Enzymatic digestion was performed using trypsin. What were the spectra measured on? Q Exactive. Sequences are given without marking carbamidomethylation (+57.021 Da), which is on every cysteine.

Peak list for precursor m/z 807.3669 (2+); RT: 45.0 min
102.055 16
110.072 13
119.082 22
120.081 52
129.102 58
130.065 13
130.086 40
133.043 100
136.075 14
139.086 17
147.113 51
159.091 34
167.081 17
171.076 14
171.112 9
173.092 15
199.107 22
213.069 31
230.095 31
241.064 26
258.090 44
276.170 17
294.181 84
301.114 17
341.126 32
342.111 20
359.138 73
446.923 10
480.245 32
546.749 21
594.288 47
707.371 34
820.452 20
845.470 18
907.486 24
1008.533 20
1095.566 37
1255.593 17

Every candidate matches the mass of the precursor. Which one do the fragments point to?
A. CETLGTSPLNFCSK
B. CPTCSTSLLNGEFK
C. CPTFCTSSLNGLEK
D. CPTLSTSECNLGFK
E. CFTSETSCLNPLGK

B, that is, CPTCSTSLLNGEFK.

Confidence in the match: 0.99
Interpreted peaks:
102.06: immonium E
120.08: immonium F
129.10: y1-H2O
130.09: y1-NH3
133.04: a1
147.11: y1
171.11: int. PT-CO
199.11: int. PT
230.10: a2
258.09: b2
276.17: y2-H2O
294.18: y2
301.11: int. NGE
341.13: b3-H2O
359.14: b3
480.25: y4
594.29: y5
707.37: y6
820.45: y7
907.49: y8
1008.53: y9
1095.57: y10
1255.59: y11